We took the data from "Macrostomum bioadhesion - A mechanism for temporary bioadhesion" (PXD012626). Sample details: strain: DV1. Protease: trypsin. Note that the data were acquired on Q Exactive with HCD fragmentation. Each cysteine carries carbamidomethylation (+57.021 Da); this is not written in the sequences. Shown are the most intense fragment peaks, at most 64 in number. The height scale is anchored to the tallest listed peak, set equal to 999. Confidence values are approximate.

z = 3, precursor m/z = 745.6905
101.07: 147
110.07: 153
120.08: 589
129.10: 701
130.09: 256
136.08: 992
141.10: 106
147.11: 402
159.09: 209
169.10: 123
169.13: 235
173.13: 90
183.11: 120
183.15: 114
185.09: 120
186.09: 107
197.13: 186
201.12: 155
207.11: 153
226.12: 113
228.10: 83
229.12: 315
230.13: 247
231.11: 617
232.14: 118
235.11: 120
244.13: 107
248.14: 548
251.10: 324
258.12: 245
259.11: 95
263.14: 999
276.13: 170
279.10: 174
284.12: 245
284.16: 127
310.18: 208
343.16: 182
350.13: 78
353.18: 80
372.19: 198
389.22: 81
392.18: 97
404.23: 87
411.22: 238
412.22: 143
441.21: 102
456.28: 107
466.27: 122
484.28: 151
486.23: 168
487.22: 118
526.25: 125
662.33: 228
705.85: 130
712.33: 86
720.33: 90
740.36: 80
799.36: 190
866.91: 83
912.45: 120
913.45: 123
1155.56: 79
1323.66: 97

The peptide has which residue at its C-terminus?
Lysine, written K.

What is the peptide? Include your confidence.
QFLDYASSPADKLSWDTYK [high, 99%]

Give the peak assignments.
101.07 -> a1, 120.08 -> immonium F, 129.10 -> y1-H2O, 130.09 -> y1-NH3, 136.08 -> immonium Y, 141.10 -> int. PA-CO, 147.11 -> y1, 159.09 -> immonium W, 169.10 -> int. PA, 173.13 -> int. LS-CO, 183.11 -> int. LS-H2O, 185.09 -> int. SP, 201.12 -> int. LS, 207.11 -> int. YA-CO, 229.12 -> int. LD, 235.11 -> int. YA, 244.13 -> int. DK, 248.14 -> a2, 251.10 -> int. DY-CO, 258.12 -> b2-H2O, 259.11 -> b2-NH3, 276.13 -> b2, 279.10 -> int. DY, 284.12 -> int. PAD, 310.18 -> y2, 343.16 -> int. ASSP, 350.13 -> int. DYA, 372.19 -> b3-NH3, 389.22 -> b3, 392.18 -> int. LDY, 411.22 -> y3, 412.22 -> int. PADK, 486.23 -> b4-H2O, 487.22 -> b4-NH3, 526.25 -> y4, 662.33 -> y11++, 705.85 -> y12++, 712.33 -> y5, 720.33 -> b6-H2O, 740.36 -> y13-H2O++, 799.36 -> y6, 912.45 -> y7, 913.45 -> y7 13C, 1155.56 -> y9, 1323.66 -> y11

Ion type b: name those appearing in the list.
b2 and b3.

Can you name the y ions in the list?
y1, y2, y3, y4, y5, y6, y7, y9, y11 and y12.